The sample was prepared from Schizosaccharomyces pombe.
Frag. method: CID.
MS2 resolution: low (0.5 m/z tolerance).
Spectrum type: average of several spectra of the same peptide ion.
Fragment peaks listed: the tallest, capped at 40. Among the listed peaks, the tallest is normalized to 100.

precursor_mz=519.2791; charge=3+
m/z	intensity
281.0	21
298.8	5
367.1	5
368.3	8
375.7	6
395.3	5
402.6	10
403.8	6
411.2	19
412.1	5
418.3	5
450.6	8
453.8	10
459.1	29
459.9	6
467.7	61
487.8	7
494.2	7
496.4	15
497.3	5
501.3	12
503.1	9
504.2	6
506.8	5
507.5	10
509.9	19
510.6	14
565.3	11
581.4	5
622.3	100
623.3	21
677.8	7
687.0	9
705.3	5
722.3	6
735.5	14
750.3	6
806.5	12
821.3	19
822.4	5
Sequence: VAHDQAQALGAVFTK (prob. 99%)
Molecular formula: C69H110N20O21
Matched intensity: 56%
Protein: Small ribosomal subunit protein mS23 (rsm25, O42911)
Species: Schizosaccharomyces pombe
Residues the ladder does not order: V1-Q5, A6-Q7, L9-G10, F13-T14
Ions assigned: 494.2: y_4 | 565.3: y_5 | 735.5: y_7 | 368.3: y_7++ | 806.5: y_8 | 503.1: y_10++ | 750.3: b_7 | 375.7: b_7++ | 821.3: b_8 | 411.2: b_8++ | 496.4: b_10++ | 581.4: b_12++ | 705.3: b_14++ | 467.7: y_9++ or b_9++ | 622.3: y_6 or b_6 | 822.4: b_8 isotope